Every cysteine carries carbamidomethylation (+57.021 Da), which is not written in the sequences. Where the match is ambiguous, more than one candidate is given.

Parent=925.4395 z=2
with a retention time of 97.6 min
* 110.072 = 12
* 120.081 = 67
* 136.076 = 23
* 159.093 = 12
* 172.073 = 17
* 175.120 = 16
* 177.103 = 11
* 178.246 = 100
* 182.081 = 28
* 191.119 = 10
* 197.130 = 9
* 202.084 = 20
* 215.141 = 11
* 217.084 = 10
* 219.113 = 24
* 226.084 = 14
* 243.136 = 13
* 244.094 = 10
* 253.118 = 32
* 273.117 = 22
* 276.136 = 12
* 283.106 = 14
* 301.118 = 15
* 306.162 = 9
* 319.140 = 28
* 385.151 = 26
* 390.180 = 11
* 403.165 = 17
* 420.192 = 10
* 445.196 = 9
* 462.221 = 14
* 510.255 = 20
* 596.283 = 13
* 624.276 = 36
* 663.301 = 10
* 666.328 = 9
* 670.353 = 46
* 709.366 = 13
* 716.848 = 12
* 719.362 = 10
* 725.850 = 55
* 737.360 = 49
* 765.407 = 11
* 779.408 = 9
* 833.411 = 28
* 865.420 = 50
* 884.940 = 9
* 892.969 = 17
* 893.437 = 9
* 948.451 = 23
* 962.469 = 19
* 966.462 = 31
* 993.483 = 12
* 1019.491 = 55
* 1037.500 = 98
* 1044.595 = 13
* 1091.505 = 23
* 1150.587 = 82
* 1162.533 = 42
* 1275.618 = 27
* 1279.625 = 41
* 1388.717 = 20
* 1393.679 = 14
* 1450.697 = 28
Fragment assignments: {"110.07": "imm. H", "120.08": "imm. F", "136.08": "imm. Y", "172.07": "NG internal", "182.08": "y1", "191.12": "FA-CO internal", "202.08": "b2", "215.14": "IE-CO internal", "219.11": "FA internal", "226.08": "EN-H2O internal", "243.14": "IE internal", "244.09": "EN internal", "253.12": "y2", "273.12": "b3", "276.14": "GFA internal", "319.14": "NGF internal", "390.18": "NGFA internal", "510.26": "b10-H2O++", "596.28": "a6", "624.28": "b6", "709.37": "a7", "716.85": "b14-H2O++", "725.85": "b14++", "737.36": "b7", "865.42": "b8", "948.45": "b9-H2O", "966.46": "b9", "1019.49": "b10-H2O", "1037.50": "b10", "1150.59": "b11", "1279.63": "b12", "1393.68": "b13", "1450.70": "b14"}
Plausible peptides:
#1 SNAVDHLQTAIENGFAY (firm)
Chemical formula: C81H120N22O28
Calculated monoisotopic mass: 1848.8642 Da
Bond coverage: 13 of 16
Measured neutral mass: 1848.864 Da
Termini: one end was not made by the enzyme

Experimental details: The sample is from Moorella thermoacetica ATCC 39073. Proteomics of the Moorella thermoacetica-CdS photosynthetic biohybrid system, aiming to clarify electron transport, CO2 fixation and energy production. Sample details: strain: ATCC 39073. Cleaved with trypsin. The measurements used Orbitrap Fusion Lumos as the mass spectrometer and HCD for fragmentation.